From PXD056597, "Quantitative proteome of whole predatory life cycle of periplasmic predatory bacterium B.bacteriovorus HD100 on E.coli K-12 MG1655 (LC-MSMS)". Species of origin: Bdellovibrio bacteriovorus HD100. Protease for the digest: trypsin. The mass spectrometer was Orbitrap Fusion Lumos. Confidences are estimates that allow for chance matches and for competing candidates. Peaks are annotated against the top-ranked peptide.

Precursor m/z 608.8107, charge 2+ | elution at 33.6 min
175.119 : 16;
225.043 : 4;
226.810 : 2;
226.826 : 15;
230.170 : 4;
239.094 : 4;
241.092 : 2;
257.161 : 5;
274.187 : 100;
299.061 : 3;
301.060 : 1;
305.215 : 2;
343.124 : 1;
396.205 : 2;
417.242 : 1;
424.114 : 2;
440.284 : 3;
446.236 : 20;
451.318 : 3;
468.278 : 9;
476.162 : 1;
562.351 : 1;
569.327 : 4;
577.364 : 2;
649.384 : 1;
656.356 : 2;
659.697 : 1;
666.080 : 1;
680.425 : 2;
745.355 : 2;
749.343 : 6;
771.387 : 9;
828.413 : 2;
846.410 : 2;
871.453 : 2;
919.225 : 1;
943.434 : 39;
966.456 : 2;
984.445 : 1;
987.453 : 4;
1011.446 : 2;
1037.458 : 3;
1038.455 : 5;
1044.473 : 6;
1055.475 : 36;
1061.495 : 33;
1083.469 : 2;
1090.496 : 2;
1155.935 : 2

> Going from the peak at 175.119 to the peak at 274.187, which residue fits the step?
Delta = 99.068; match: valine (V) (residue mass 99.068).

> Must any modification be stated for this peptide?
Yes. Modification entry: a TMTpro tag on the N-terminus.

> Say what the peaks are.
y1 = 175.119, y2-NH3 = 257.161, y2 = 274.187, tag ion = 305.215, a1 = 440.284, y4 = 446.236, b1 = 468.278, b2 = 569.327, b3 = 656.356, y7 = 749.343, b4 = 771.387, b5 = 828.413, b6 = 943.434

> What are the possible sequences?
[TMTpro]-YTSDGDVR, probability 99%

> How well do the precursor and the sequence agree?
The m/z calculates to 608.8101, so the error is +1.0 ppm.